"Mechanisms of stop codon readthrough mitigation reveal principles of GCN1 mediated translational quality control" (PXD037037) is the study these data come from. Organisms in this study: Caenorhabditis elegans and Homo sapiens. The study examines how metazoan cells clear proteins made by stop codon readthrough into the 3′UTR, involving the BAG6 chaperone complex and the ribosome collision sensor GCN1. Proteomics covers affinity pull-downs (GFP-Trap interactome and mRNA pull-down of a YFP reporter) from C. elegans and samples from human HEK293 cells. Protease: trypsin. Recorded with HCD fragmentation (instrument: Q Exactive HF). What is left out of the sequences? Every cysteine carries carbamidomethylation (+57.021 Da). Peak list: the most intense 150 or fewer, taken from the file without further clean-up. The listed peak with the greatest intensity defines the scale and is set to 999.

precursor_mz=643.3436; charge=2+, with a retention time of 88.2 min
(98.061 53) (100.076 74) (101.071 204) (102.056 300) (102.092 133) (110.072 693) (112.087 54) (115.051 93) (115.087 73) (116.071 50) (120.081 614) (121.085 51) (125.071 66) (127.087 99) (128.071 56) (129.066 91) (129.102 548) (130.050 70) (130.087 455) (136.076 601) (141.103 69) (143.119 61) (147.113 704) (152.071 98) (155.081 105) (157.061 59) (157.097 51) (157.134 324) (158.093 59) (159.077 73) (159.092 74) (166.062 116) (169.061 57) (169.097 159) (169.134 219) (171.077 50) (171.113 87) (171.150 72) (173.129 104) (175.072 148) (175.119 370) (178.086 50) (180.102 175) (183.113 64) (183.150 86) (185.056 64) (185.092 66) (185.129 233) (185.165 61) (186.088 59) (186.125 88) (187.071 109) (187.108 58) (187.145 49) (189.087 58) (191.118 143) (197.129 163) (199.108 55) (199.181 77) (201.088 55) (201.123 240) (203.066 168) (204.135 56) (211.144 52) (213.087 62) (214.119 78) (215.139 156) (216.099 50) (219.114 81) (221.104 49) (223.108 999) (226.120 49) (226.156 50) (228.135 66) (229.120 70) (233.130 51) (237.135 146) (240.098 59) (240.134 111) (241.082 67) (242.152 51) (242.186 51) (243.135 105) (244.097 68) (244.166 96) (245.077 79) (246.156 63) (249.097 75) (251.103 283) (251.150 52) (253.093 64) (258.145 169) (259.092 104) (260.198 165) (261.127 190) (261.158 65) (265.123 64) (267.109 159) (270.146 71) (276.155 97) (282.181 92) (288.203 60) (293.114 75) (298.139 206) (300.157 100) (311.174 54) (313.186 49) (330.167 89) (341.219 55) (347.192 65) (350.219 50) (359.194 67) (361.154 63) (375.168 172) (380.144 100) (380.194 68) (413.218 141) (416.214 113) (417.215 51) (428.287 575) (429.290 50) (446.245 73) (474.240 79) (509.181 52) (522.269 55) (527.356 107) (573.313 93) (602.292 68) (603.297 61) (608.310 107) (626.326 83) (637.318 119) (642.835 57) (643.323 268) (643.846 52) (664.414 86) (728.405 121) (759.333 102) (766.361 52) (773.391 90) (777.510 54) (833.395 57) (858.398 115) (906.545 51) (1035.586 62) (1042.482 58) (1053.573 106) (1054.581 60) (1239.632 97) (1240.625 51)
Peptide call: SYEEIHVPALK 99%
Chemical formula: C59H92N14O18
Precursor error: +1.0 ppm
Intensity explained: 34%
Cleavages seen: 7 of 10
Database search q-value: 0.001
Neutral mass: 1284.673 Da
Order not fixed by the main ion series: S1-Y2, E4-I5, P8-A9
Peak labels: 102.06 imm(E); 110.07 imm(H); 129.10 y(1)-H2O; 130.09 y(1)-NH3; 136.08 imm(Y); 147.11 y(1); 223.11 a(2); 242.19 y(2)-H2O; 251.10 b(2); 260.20 y(2); 282.18 internal PAL; 350.22 internal IHV; 380.14 b(3); 380.19 internal EIH; 428.29 y(4); 429.29 y(4) iso1; 527.36 y(5); 664.41 y(6); 759.33 b(6); 858.40 b(7); 906.55 y(8); 1035.59 y(9)